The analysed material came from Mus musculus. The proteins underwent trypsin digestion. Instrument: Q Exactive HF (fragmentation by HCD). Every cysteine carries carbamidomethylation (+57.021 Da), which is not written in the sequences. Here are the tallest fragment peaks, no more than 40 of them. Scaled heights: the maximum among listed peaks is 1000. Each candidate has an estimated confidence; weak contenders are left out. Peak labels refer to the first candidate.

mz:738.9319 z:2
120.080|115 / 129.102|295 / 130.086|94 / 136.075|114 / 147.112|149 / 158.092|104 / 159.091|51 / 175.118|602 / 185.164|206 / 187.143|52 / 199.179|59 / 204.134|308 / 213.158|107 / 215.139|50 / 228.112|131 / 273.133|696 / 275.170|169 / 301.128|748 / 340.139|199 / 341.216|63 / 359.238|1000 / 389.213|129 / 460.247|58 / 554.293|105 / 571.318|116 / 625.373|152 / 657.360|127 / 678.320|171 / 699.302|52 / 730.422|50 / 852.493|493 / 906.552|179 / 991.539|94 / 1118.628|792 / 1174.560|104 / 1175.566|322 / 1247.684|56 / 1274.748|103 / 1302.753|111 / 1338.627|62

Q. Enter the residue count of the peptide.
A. The peptide is 13 residues long.

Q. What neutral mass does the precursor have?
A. 1475.849 Da, i.e. (m/z − 1.00728) × 2.

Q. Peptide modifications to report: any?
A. No, nothing to report.

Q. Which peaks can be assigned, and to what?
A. 175.118 (y1); 359.238 (y3); 571.318 (y5); 852.493 (y8); 213.158 (b2); 341.216 (b3); 625.373 (b5); 906.552 (b8); 1118.628 (b10); 1302.753 (b12); 158.092 (y1-NH3); 554.293 (y5-NH3); 1247.684 (y11-NH3); 185.164 (a2); 1274.748 (a12); 730.422 (precursor-NH3++)

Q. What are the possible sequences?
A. LVQQRPALPDLAR (0.99)
Likely also present: HYGPGWVSMANAGK, charge 2, m/z 737.85; its peaks: 147.112 (y1); 204.134 (y2); 275.170 (y3); 301.128 (b2); 389.213 (y4); 460.247 (y5); 678.320 (y7); 1174.560 (y12)